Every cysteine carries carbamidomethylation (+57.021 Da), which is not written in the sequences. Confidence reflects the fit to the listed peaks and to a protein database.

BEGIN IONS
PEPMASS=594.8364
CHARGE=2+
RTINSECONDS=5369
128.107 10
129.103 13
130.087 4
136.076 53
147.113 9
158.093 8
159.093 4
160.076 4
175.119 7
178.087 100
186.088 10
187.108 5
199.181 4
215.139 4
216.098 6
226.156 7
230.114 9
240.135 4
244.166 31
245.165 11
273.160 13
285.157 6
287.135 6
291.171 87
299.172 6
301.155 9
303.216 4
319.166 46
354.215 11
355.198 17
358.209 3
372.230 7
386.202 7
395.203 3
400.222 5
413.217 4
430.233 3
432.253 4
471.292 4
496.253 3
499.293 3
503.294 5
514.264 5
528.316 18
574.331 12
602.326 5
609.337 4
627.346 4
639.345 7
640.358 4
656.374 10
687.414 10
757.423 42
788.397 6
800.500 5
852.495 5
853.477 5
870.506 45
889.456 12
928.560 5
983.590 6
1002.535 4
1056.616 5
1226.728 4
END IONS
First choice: [Acetyl]-YLLTQGVQPK
Posterior probability: 0.70
Alternative assignments: none of these 0.30
Observed mass: 1187.658 Da
Assigned peaks: {"y1": 147.11, "y2": 244.17, "y4": 471.29, "y5": 528.32, "y6": 656.37, "y7": 757.42, "y8": 870.51, "y9": 983.59, "b2": 319.17, "b3": 432.25, "y1-H2O": 129.10, "y1-NH3": 130.09, "y2-H2O": 226.16, "y3-H2O": 354.22, "y3-NH3": 355.20, "y6-NH3": 639.35, "y8-H2O": 852.50, "y8-NH3": 853.48, "b2-H2O": 301.16, "a1": 178.09, "a2": 291.17, "internal QG-CO": 158.09, "internal QG": 186.09, "internal LT": 215.14, "internal TQ": 230.11, "internal QGV": 285.16, "internal TQG": 287.14, "internal TQGV": 386.20, "internal LTQG": 400.22, "internal QGVQ": 413.22, "immonium Y": 136.08}

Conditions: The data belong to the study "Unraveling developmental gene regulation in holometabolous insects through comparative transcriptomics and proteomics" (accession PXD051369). Taxon: Bombyx mori. Experimental condition: material: whole animal; time: pupa, day 3 post-pupation; stage: pupa. The protease here was trypsin. Fragment spectra were generated by HCD and measured on Orbitrap Exploris 480.